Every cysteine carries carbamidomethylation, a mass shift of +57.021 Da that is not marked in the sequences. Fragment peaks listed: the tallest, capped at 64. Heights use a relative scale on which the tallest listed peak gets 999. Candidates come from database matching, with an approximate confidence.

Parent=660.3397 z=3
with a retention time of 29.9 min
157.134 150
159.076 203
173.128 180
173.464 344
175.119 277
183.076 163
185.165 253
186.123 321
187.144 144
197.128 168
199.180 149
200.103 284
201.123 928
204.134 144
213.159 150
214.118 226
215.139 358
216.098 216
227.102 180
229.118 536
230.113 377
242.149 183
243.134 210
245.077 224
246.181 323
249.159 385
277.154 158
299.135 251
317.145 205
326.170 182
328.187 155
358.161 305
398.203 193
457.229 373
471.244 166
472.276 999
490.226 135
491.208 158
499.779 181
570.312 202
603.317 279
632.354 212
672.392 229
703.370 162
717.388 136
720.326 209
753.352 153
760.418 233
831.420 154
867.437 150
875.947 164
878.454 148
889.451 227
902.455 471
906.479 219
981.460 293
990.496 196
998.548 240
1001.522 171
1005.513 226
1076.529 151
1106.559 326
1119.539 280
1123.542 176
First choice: VENTISHEAPTQSIPEVK
Confidence in the match: 0.90
Alternative assignments: none close
Modifications: none
Precursor mass error: -1.7 ppm
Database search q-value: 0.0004
Order not shown by the fragments: V1-E2, N3-A9, P10-Q12, S13-I14, P15-E16, V17-K18
Identified fragments:
157.134 150 "?"
159.076 203 "?"
173.128 180 "?"
173.464 344 "?"
175.119 277 "?"
183.076 163 "?"
185.165 253 "?"
186.123 321 "?"
187.144 144 "?"
197.128 168 "?"
199.180 149 "?"
200.103 284 "?"
201.123 928 "a2+"
204.134 144 "?"
213.159 150 "?"
214.118 226 "?"
215.139 358 "?"
216.098 216 "?"
227.102 180 "?"
229.118 536 "b2+"
230.113 377 "?"
242.149 183 "?"
243.134 210 "?"
245.077 224 "?"
246.181 323 "y2+"
249.159 385 "?"
277.154 158 "?"
299.135 251 "internal-TQS-H2O"
317.145 205 "internal-TQS"
326.170 182 "internal-PEV"
328.187 155 "y6-NH3++"
358.161 305 "?"
398.203 193 "internal-APTQ"
457.229 373 "?"
471.244 166 "?"
472.276 999 "y4+"
490.226 135 "?"
491.208 158 "?"
499.779 181 "y9++"
570.312 202 "?"
603.317 279 "?"
632.354 212 "?"
672.392 229 "y6+"
703.370 162 "?"
717.388 136 "?"
720.326 209 "?"
753.352 153 "?"
760.418 233 "?"
831.420 154 "?"
867.437 150 "?"
875.947 164 "y16++"
878.454 148 "?"
889.451 227 "?"
902.455 471 "?"
906.479 219 "?"
981.460 293 "b9+"
990.496 196 "?"
998.548 240 "y9+"
1001.522 171 "?"
1005.513 226 "?"
1076.529 151 "?"
1106.559 326 "?"
1119.539 280 "?"
1123.542 176 "?"

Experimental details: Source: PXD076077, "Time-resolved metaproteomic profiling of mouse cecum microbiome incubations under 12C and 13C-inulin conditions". The enzyme used for digestion was trypsin. Fragmentation by HCD; spectra measured on Orbitrap Fusion.